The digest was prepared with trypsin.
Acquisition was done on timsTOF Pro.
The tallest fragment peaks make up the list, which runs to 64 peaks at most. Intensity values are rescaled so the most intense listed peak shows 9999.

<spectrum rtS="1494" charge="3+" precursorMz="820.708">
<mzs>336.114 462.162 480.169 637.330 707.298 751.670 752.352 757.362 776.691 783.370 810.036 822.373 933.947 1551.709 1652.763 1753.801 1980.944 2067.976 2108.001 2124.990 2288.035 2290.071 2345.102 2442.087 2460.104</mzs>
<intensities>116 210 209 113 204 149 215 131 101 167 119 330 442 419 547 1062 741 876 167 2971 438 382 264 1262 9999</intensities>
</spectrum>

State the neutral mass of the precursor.
The neutral mass is 2459.102 Da, from (m/z − 1.00728) × 3.

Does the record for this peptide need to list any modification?
The answer is no.

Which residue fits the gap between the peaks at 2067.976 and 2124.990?
A difference of 57.014 is observed; it matches glycine (G), residue mass 57.021.

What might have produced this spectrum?
DGYGSNLTTGAEHYNKDVEAYR
P(correct): 0.99
Alternatives: none in contention

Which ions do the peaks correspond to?
637.33  y5
752.35  y6
1551.71  y13
1652.76  y14
1753.80  y15
933.95  y16++
1980.94  y17
2067.98  y18
2124.99  y19
2288.04  y20
2345.10  y21
336.11  b3
480.17  b5
707.30  b7
2108.00  y19-NH3
462.16  b5-H2O
2460.10  p

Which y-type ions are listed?
y5, y6, y13, y14, y15, y16, y17, y18, y19, y20 and y21.

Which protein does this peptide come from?
TonB-dependent receptor (CCNA_00338, A0A0H3C5N1), residues 211 to 232.

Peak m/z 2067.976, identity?
The ion observed at m/z 2067.976 is y18. It represents the last 18 residues (SNLTTGAEHYNKDVEAYR), charge 1+.